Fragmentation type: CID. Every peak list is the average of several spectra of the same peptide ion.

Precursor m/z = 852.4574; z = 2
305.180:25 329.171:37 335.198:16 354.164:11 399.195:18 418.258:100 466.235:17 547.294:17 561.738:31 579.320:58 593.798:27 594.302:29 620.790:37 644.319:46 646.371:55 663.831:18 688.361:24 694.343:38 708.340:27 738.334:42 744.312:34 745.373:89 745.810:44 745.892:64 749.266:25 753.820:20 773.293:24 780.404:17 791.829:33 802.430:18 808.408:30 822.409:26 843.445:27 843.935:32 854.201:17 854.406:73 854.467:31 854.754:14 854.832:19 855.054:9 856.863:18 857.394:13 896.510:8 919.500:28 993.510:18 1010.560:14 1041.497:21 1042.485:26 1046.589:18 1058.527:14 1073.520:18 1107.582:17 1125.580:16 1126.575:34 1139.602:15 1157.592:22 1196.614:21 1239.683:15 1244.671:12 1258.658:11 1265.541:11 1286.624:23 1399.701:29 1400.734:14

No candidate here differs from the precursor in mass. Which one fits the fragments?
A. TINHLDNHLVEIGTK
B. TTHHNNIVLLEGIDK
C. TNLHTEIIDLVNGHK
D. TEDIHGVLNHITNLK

A; TINHLDNHLVEIGTK. Matched ions (b and y): 18 for A, 0 for B, 3 for C and 0 for D.

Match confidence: 0.99
Annotated peaks:
y3+: 305.180
b3+: 329.171
y4+: 418.258
b4+: 466.235
y5+: 547.294
b5+: 579.320
y6+: 646.371
y12++: 688.361
b6+: 694.343
y13++: 745.373
b7+: 808.408
parent-H2O++: 843.445
parent-NH3++: 843.935
y8+: 896.510
y9-NH3+: 993.510
y9+: 1010.560
b9-NH3+: 1041.497
b9-NH3+ isotope: 1042.485
b9+: 1058.527
y10-H2O+: 1107.582
y10+: 1125.580
b10-H2O+: 1139.602
b10+: 1157.592
b11+: 1286.624
b12+: 1399.701